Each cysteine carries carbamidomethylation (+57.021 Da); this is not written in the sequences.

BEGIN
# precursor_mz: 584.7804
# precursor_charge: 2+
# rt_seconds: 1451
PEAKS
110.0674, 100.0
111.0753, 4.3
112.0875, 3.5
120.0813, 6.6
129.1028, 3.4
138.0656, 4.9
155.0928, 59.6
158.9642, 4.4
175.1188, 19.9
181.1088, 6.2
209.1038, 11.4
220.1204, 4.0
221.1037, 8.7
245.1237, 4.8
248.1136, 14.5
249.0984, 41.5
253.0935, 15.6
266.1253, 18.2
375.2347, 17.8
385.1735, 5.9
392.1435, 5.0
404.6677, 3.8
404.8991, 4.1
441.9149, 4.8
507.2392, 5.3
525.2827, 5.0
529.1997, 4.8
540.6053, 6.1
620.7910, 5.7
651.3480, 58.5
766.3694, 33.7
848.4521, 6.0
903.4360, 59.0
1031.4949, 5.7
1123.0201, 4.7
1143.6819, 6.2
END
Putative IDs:
* HQHDFEISR 99%
Mods: none; Mass error: +3.5 ppm; Matched intensity: 55%; Observed mass: 1167.546 Da
Peak labels: 903.4360 -> y_7; 651.3480 -> y_5; 249.0984 -> b_2-NH3; 766.3694 -> y_6; 175.1188 -> y_1; 266.1253 -> b_2; 375.2347 -> y_3; 253.0935 -> internal HD; 248.1136 -> b_2-H2O; 120.0813 -> imm. F; 385.1735 -> b_3-H2O; 1031.4949 -> y_8; 507.2392 -> y_8-H2O++; 392.1435 -> internal DFE; 245.1237 -> y_2-NH3; 112.0875 -> imm. R-NH3

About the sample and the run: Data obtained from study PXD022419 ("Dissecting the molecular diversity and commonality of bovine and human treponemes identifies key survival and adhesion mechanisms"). Proteins were proteolysed with trypsin. Source instrument: Q Exactive.